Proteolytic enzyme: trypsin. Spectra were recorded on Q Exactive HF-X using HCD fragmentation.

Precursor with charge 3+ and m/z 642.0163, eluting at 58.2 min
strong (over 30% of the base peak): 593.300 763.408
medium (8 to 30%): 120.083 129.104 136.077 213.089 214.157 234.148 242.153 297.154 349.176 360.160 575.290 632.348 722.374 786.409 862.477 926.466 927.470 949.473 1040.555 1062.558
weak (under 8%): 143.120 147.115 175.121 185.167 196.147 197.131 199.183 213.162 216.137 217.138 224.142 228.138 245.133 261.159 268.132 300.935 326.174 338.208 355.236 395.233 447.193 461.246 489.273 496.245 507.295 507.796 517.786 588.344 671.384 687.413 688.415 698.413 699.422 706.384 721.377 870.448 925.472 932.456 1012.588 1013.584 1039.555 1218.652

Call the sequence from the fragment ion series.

From precursor m/z 642.0163 and charge 3+, the neutral mass comes to 1923.027 Da.

y series, C-terminal end first, starting from the mass of water plus a proton (19.018):
y1 147.115: +128.097 = K
y2 234.148: +87.033 = S
y3 349.176: +115.028 = D
y4 496.245: +147.069 = F
y5 593.300: +97.055 = P
y6 706.384: +113.084 = L/I
y7 763.408: +57.024 = G
y8 862.477: +99.069 = V
Step from the last y ion to MH+: 1061.56 = a gap (residues unknown)

b ladder (N-terminus first), start = proton (1.007):
b2 216.137: +215.130 = tentatively K + S, order unknown
b? 671.384: +455.247 = a gap (residues unknown)
b? 786.409: +115.025 = D
b? 949.473: +163.064 = Y
b? 1062.558: +113.085 = L/I
b? 1218.652: +156.094 = tentatively R, or G + V, order unknown

So far the sequence reads [215.130][455.247]DYLVGLPFDSK, with masses in place of the unread parts. Any L could be I.

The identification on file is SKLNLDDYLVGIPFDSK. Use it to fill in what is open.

Gap 215.130 -> SK (215.127)
Gap 455.247 -> LNLD (455.238)
Whole peptide: calculated 1922.999 Da, measured 1923.027.

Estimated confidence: 99%
Ion assignments: 147.115 y1+ | 234.148 y2+ | 349.176 y3+ | 496.245 y4+ | 593.300 y5+ | 297.154 y5++ | 706.384 y6+ | 763.408 y7+ | 862.477 y8+ | 216.137 b2+ | 671.384 b6+ | 786.409 b7+ | 949.473 b8+ | 1062.558 b9+ | 1218.652 b11+ | 129.104 y1-H2O+ | 575.290 y5-H2O+ | 932.456 b8-NH3+ | 185.167 internal LV-CO | 213.162 internal LV | 217.138 internal PF-CO | 228.138 internal LN | 245.133 internal PF | 360.160 internal PFD | 447.193 internal PFDS | 120.083 imm F | 136.077 imm Y